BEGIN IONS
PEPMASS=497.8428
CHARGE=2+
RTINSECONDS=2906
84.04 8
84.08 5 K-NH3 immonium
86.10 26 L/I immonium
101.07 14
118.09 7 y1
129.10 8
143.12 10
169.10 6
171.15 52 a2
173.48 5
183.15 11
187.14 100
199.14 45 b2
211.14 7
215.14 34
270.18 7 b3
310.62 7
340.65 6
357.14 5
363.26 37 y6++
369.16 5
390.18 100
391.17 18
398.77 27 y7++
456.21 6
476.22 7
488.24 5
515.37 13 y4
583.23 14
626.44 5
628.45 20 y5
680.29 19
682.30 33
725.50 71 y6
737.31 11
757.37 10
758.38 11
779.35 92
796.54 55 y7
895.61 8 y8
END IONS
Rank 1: VVAPLLRKV
Match probability: 0.99
Precursor error: +1.2 ppm; Explained intensity: 40%; Backbone bonds with an ion: 6 of 8; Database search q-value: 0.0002; Source protein: Tubulin polyglutamylase complex subunit 1 (TPGS1, Q6ZTW0); Organism: Homo sapiens; Observed mass: 993.671 Da; Residues the ladder does not order: L6-K8

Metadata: Species: Homo sapiens. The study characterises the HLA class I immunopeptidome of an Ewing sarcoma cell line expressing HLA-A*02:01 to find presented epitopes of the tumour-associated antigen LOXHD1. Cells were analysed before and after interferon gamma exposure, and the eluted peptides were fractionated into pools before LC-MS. Experimental condition: run type: fraction series; strain: SK-N-MC expressing HLA-A*02:01; material: cells; health: Ewing sarcoma; treatment: interferon gamma; dose: 100 IU/mL; time: 24 h; extract: HLA class I peptides (bb7.2 immunoprecipitation); fraction: 1. Digestion protocol: none (no protease). Fragmentation by HCD; spectra measured on Orbitrap Fusion.